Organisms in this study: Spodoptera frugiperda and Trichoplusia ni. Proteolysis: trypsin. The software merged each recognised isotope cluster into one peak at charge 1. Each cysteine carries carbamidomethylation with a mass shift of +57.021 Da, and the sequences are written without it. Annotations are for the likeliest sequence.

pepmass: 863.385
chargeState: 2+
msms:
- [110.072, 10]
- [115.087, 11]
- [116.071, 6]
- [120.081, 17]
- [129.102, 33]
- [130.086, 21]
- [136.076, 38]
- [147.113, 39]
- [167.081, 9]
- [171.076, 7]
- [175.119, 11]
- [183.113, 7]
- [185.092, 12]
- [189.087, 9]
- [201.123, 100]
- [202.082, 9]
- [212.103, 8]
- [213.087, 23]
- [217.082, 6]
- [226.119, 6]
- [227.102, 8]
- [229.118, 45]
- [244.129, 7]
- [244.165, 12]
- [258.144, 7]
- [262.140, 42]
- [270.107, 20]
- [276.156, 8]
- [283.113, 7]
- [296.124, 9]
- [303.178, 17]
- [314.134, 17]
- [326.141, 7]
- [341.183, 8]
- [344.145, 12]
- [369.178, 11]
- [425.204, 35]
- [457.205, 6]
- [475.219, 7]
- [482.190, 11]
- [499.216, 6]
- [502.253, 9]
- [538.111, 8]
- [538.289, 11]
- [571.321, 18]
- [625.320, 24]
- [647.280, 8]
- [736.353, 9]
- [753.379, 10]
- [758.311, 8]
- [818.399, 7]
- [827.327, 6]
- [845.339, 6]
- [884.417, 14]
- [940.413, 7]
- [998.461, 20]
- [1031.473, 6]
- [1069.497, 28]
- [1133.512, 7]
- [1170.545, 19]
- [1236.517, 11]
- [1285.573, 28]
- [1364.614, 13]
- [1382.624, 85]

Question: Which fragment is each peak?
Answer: y1 at 147.113, y2 at 262.140, y3 at 425.204, y4 at 538.289, y5 at 625.320, y6 at 753.379, y7 at 884.417, y8 at 998.461, y9 at 1069.497, y10 at 1170.545, y11 at 1285.573, y12 at 1382.624, b2 at 229.118, b3 at 344.145, y1-H2O at 129.102, y1-NH3 at 130.086, y2-H2O at 244.129, y6-NH3 at 736.353, y12-H2O at 1364.614, a2 at 201.123, int. DP-CO at 185.092, int. N[Deamidated]T-CO at 189.087, int. DP at 213.087, int. N[Deamidated]T at 217.082, int. PN[Deamidated]T-H2O at 296.124, int. PN[Deamidated]T at 314.134, int. PN[Deamidated]TAN at 499.216, immonium Y at 136.076

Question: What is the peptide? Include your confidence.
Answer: DLDPN[Deamidated]TANMQSLYDK
Confidence: 0.99

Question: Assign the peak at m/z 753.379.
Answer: At m/z 753.379 the ion is y6, which denotes the last 6 residues (QSLYDK), charge 1+.